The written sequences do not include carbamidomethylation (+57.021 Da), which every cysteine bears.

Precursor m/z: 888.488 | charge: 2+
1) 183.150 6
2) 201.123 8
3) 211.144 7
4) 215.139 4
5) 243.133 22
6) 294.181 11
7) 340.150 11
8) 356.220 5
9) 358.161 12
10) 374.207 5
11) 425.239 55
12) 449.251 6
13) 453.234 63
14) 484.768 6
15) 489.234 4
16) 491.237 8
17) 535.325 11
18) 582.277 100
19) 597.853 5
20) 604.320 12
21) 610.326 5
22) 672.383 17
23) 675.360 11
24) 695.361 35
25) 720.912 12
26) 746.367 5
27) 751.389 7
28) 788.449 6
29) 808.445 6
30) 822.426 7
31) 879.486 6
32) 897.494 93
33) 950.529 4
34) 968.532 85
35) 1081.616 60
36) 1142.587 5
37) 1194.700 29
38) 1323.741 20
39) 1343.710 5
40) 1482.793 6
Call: [-17.0265]-QLDIEIIAPQHGAIFK
Confidence in the match: confident, 99%
Competing matches: none in contention
Mods: cyclisation to pyroglutamate on the N-terminus
Elemental formula: C83H130N20O23
Calculated mass: 1774.9618 Da
Matched intensity: 88%
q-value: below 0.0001
Source protein: Metallo-beta-lactamase domain-containing protein (aq_990, O67114)
Location: 206-221
Protein's organism: Aquifex aeolicus
Assigned peaks: {"internal-IE-CO": 215.139, "internal-IE": 243.133, "y2": 294.181, "b3": 340.150, "internal-IEI": 356.220, "internal-DIE": 358.161, "a4": 425.239, "y8²⁺": 449.251, "b4": 453.234, "y9²⁺": 484.768, "internal-PQHGA": 491.237, "y5": 535.325, "b5": 582.277, "y11²⁺": 597.853, "internal-PQHGAI": 604.320, "y6": 672.383, "b6": 695.361, "b7": 808.445, "b8": 879.486, "y8": 897.494, "y9": 968.532, "y10": 1081.616, "y11": 1194.700, "y12": 1323.741, "b14": 1482.793}

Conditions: Sample: Aquifex aeolicus. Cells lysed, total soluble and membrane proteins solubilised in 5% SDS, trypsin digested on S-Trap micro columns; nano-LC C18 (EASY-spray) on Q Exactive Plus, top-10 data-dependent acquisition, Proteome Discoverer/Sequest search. Recorded for this sample: strain: VF5; material: cells; medium: SME mineral medium with thiosulfate under H2/CO2; time: late exponential phase; extract: total protein extract (5% SDS), S-Trap digestion. The sample was digested using trypsin. The fragmentation method was HCD.